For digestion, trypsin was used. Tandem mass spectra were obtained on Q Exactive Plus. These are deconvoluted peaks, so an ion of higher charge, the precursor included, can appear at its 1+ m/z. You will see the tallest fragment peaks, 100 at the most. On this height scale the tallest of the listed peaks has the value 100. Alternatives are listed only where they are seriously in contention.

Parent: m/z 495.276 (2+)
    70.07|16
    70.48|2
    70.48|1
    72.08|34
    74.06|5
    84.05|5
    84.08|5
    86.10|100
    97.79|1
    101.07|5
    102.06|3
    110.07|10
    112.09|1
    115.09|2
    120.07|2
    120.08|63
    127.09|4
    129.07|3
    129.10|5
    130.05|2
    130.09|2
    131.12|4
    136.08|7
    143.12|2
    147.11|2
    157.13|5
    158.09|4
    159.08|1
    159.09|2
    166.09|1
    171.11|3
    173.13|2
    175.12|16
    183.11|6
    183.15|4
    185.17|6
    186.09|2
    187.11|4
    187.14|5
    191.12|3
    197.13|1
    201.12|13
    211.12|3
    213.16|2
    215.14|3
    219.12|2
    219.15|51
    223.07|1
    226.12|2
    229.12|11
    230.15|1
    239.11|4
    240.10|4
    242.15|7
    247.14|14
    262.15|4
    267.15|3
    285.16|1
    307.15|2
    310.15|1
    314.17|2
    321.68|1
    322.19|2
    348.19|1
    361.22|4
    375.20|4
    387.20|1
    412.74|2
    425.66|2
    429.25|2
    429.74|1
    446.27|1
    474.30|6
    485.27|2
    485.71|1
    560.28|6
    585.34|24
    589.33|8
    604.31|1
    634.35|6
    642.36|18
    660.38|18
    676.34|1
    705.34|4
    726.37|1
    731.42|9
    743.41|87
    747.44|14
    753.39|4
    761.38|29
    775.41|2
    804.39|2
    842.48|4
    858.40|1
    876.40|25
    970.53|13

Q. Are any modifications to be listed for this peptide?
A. No reportable modification.

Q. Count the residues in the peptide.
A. The peptide is 9 residues long.

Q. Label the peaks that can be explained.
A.
  175.12 y1
  375.20 y3
  585.34 y5
  642.36 y6
  321.68 y6++
  743.41 y7
  842.48 y8
  247.14 b2
  348.19 b3
  158.09 y1-NH3
  412.74 y8-H2O++
  387.20 b4-H2O
  219.15 a2
  159.08 internal-TG
  173.13 internal-VT-CO
  183.11 internal-VT-H2O
  201.12 internal-VT
  314.17 internal-IAE
  70.07 imm P
  72.08 imm V
  74.06 imm T
  84.05 imm E-H2O
  86.10 imm L/I
  102.06 imm E
  112.09 imm R-NH3
  120.08 imm F

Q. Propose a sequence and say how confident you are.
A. FVTGPIAER
Probability correct: 0.98

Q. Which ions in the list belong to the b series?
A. b2 and b3.

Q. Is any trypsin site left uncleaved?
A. Zero.

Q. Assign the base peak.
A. m/z 86.10 is identified as imm L/I, representing the immonium ion of leucine or isoleucine.